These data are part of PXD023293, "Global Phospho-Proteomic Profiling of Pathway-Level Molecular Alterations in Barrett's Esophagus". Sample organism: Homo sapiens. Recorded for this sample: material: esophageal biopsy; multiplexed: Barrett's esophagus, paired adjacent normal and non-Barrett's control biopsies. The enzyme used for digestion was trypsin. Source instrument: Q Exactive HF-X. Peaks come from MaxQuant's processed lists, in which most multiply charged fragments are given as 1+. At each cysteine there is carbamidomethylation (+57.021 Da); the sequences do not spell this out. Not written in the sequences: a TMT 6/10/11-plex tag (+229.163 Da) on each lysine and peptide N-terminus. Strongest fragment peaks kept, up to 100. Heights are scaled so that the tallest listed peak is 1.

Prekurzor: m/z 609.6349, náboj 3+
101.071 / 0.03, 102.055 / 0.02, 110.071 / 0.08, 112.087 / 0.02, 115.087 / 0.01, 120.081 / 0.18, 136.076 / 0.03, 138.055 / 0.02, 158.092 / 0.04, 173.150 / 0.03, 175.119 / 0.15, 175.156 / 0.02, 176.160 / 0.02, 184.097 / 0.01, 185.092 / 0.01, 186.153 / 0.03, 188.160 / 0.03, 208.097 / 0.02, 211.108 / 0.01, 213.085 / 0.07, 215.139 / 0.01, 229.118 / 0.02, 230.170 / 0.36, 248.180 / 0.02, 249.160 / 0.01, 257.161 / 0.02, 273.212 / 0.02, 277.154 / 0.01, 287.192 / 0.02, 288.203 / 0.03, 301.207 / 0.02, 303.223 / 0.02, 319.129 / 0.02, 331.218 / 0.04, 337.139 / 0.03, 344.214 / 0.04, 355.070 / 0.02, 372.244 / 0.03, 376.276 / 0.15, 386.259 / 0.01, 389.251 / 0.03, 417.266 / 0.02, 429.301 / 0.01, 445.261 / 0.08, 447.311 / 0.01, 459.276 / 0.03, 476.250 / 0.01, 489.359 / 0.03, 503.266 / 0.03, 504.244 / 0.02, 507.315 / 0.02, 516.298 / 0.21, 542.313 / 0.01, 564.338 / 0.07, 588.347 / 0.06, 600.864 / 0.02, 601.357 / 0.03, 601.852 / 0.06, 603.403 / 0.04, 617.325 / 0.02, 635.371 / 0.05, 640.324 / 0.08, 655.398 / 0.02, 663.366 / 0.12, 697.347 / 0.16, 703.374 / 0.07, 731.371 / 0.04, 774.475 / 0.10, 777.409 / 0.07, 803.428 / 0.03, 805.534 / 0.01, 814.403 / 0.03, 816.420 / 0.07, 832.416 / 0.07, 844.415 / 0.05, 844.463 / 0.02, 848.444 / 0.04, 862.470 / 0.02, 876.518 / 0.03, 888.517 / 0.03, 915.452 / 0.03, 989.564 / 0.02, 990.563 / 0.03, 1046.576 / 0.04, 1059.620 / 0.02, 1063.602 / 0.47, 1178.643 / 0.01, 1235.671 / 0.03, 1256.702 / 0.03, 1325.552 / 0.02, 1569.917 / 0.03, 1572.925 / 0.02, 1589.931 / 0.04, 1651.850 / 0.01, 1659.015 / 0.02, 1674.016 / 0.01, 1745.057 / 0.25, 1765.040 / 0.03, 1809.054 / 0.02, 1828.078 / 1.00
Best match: AASGFNAM(ox)EDAQTLR 99%
Mods: oxidation on M8
Calculated monoisotopic mass: 1825.8832 Da
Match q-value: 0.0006
From protein: Annexin A4 (ANXA4, P09525)
Position in protein: 10-24
Precursor neutral mass: 1825.883 Da
Order not shown by the fragments: A11-Q12
Peak identities: {"immonium Q": 101.071, "immonium E": 102.055, "immonium R-NH3": 112.087, "immonium F": 120.081, "y1-NH3": 158.092, "y1": 175.119, "intact tag": 230.170, "a1": 273.212, "y2": 288.203, "b1": 301.207, "b2": 372.244, "y3": 389.251, "b3": 459.276, "b4": 516.298, "y5": 588.347, "a5": 635.371, "b5": 663.366, "y6": 703.374, "b6": 777.409, "y7-H2O": 814.403, "y7": 832.416, "b7": 848.444, "y8-CH4SO": 915.452}